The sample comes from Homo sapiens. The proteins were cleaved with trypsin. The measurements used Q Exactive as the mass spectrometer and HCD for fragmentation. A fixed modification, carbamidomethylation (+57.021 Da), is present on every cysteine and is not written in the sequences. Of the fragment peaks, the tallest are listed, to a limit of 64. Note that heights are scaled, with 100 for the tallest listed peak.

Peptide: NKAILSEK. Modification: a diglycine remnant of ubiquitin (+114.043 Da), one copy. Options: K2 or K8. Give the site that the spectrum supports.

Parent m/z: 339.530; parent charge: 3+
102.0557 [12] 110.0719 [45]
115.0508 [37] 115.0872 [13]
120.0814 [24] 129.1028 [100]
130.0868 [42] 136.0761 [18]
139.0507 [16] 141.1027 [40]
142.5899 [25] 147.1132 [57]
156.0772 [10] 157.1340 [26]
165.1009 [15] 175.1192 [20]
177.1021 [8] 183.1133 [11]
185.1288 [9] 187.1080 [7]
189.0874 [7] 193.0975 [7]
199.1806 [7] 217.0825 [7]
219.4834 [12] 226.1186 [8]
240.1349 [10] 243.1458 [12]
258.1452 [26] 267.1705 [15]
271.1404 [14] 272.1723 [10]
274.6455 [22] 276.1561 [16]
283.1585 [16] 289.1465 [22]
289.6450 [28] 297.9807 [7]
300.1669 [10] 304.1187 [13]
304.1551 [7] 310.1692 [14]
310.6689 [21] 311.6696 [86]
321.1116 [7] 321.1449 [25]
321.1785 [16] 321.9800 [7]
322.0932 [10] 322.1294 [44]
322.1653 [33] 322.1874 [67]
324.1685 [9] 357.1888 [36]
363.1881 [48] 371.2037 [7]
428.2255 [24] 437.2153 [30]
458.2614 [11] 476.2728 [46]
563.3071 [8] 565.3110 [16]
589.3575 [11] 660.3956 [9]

The site is K2: NK(+114.04)AILSEK. y1 at 147.1132, y3 at 363.1881 and y4 at 476.2728 can be explained by K2 but not by K8.

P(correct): 99%
Fragment matches: imm. E 102.0557, y1-H2O 129.1028, y1-NH3 130.0868, y1 147.1132, y2-H2O 258.1452, y2 276.1561, y6-NH3++ 322.1874, b2 357.1888, y3 363.1881, b3 428.2255, y4-H2O 458.2614, y4 476.2728, y5 589.3575, y6 660.3956